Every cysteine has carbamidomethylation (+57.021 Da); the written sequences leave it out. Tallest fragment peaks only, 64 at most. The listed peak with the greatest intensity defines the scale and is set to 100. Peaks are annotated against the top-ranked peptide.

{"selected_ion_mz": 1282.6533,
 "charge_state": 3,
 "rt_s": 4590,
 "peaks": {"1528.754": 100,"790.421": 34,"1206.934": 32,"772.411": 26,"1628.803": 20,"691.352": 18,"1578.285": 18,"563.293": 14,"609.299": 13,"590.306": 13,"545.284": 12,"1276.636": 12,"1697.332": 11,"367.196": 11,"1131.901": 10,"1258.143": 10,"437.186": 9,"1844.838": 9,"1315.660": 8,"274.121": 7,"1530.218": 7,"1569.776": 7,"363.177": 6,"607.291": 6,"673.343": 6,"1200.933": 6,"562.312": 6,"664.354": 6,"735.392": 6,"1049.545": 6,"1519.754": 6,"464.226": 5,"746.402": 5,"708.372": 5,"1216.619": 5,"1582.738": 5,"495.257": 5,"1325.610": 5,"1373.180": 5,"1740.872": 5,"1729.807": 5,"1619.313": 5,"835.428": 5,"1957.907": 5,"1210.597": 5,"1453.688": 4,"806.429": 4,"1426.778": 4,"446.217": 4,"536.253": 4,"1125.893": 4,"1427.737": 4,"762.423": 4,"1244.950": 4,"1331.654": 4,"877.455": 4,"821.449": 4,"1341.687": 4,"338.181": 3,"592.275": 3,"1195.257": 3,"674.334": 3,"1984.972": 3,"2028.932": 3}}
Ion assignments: 367.196 = y(3) +YGK | 495.257 = y(4) +Q | 609.299 = y(5) +N | 708.372 = y(6) +V | 821.449 = y(7) +L | 835.428 = y(14)++ | 1984.972 = y(16) +WE | 1049.545 = y(17)++ +L | 1258.143 = y(21)++ | 1373.180 = y(23)++ +DD | 1528.754 = y(26)++ +PTI | 1578.285 = y(27)++ +V | 1628.803 = y(28)++ +T | 1697.332 = y(29)++ +H | 1206.934 = y(31)+++ +PQ | 1244.950 = y(32)+++ +N | 590.306 = b(5) | 691.352 = b(6) +T | 790.421 = b(7) +V | 1216.619 = b(11) | 1331.654 = b(12) +D | 1210.597 = b(21)++ | 1315.660 = b(23)++ +PI | 1569.776 = b(27)++ | 1619.313 = b(28)++ +V | 592.275 = y(5)-NH3 | 1519.754 = y(26)-H2O++ | 673.343 = b(6)-H2O | 674.334 = b(6)-NH3 | 772.411 = b(7)-H2O | 762.423 = a(7) | 1276.636 = p-H2O+++ | 338.181 = int(HTV) | 363.177 = int(PQH) | 464.226 = int(PQHT) | 563.293 = int(PQHTV)
Putative peptide: LNPQHTVPTIDDNGFVLWESRPIMTYLVNQYGK
ID confidence: 0.99
Mods: none
Elemental formula: C175H265N45O51S
Matched intensity: 74%
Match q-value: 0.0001
Observed mass: 3844.938 Da
Order taken from the database: P3-Q4, P8-I10, N13-V16, W18-E19, S20-R21, P22-I23, M24-Y26, Y31-K33
Looks chimeric with: LCYVALDFEQEMATAASSTSLEK [z=2] - 274.121 = b(2) | 437.186 = b(3) | 536.253 = b(4) | 607.291 = b(5) | 1957.907 = y(18) | 2028.932 = y(19)

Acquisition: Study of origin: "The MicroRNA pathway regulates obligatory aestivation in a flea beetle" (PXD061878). The origin of the sample is Psylliodes chrysocephalus. Experimental condition: material: whole body, adult females (pool of 4). Digest: trypsin. Run on Q Exactive, fragmented with HCD.